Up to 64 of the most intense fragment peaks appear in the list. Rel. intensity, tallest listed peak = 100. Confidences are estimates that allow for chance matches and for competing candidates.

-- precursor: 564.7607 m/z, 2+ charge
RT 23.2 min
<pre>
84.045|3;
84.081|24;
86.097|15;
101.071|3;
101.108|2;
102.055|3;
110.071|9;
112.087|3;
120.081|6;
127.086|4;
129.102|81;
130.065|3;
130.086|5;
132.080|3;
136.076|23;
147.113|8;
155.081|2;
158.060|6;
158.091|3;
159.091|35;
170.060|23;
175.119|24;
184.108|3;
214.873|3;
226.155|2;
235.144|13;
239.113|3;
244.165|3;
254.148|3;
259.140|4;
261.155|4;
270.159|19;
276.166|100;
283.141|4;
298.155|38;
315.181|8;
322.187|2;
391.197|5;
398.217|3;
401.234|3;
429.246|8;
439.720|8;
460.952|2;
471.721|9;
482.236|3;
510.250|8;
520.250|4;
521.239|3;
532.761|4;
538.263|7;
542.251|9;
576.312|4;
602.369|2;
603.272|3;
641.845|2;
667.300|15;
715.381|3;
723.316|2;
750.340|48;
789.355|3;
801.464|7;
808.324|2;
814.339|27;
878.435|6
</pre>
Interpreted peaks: 175.119 (y1) | 276.166 (y2) | 391.197 (y3) | 538.263 (y4) | 667.300 (y5) | 814.339 (y6) | 471.721 (y7++) | 315.181 (b2) | 158.091 (y1-NH3) | 259.140 (y2-NH3) | 520.250 (y4-H2O) | 521.239 (y4-NH3) | 750.340 (y6-CH4SO) | 878.435 (y7-CH4SO) | 439.720 (y7-CH4SO++) | 298.155 (b2-NH3) | 398.217 (b3-CH4SO) | 789.355 (b6-CH4SO) | 532.761 (parent-CH4SO++) | 84.045 (imm E-H2O) | 84.081 (imm K-NH3) | 101.108 (imm K) | 102.055 (imm E) | 112.087 (imm R-NH3) | 120.081 (imm F) | 159.091 (imm W)
Best match: WKM[+15.9949]EFDTR (0.99)
Mods: oxidation on M3
Error: -0.1 ppm
Bonds covered: 7 of 7
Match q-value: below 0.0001
Taxon: Rattus norvegicus
Precursor neutral mass: 1127.507 Da
Order taken from the database: none

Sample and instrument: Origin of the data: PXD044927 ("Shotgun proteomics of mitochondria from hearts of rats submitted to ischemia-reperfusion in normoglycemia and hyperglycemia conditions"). The sample material stems from Rattus norvegicus. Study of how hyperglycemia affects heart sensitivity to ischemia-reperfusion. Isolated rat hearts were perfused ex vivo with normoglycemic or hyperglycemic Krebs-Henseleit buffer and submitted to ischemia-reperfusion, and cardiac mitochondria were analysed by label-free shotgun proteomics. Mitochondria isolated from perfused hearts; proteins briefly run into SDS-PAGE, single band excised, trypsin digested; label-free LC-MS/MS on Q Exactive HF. Experimental condition: material: cardiac mitochondria; treatment: ex vivo ischemia-reperfusion; medium: hyperglycemic Krebs-Henseleit buffer. Digestion enzyme: trypsin. These spectra were measured on Q Exactive HF.